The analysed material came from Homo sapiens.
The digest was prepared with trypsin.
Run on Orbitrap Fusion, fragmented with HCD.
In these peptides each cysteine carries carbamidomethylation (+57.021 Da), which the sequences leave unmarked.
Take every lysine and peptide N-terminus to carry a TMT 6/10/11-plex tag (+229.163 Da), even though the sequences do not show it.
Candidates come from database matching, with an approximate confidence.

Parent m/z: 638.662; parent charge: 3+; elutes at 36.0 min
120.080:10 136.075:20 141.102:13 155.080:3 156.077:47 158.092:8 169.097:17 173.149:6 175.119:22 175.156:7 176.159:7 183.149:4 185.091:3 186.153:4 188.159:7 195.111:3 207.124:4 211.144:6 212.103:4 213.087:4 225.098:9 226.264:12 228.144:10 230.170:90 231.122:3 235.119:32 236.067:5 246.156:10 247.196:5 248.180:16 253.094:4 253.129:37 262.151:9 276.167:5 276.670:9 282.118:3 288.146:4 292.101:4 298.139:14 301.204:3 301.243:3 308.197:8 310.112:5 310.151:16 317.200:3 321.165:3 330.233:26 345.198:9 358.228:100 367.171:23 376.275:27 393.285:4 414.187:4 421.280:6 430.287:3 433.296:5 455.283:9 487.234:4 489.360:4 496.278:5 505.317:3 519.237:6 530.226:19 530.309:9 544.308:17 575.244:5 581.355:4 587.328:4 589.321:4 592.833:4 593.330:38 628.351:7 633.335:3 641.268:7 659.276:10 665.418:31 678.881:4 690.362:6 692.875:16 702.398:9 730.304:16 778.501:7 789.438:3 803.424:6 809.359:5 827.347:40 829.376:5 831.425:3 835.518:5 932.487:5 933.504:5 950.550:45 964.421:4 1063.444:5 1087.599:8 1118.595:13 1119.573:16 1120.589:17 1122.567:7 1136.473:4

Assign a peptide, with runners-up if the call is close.
QPPLLGDHPAEYGGPH
Estimated probability: 99%
Next best: none in contention

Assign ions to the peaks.
156.077 [y(1)+] | 253.129 [y(2)+] | 310.151 [y(3)+] | 367.171 [y(4)+] | 659.276 [y(6)+] | 414.187 [y(8)++] | 964.421 [y(9)+] | 1136.473 [y(11)+] | 487.234 [y(14)+++] | 358.228 [b(1)+] | 455.283 [b(2)+] | 665.418 [b(4)+] | 778.501 [b(5)+] | 835.518 [b(6)+] | 950.550 [b(7)+] | 1087.599 [b(8)+] | 544.308 [b(8)++] | 592.833 [b(9)++] | 628.351 [b(10)++] | 692.875 [b(11)++] | 831.425 [b(14)++] | 235.119 [y(2)-H2O+] | 641.268 [y(6)-H2O+] | 809.359 [y(8)-H2O+] | 330.233 [a(1)+] | 141.102 [int PA-CO] | 155.080 [int GP] | 169.097 [int PA] | 183.149 [int PL-CO] | 195.111 [int PP] | 211.144 [int PL] | 212.103 [int GGP] | 225.098 [int DH-CO] | 253.094 [int DH] | 298.139 [int PAE] | 308.197 [int PPL] | 310.112 [int GDH] | 421.280 [int PPLL] | 496.278 [int PLLGD] | 575.244 [int PAEYGG] | 593.330 [int PPLLGD] | 633.335 [int PLLGDH] | 136.075 [imm Y] | 230.170 [tag ion]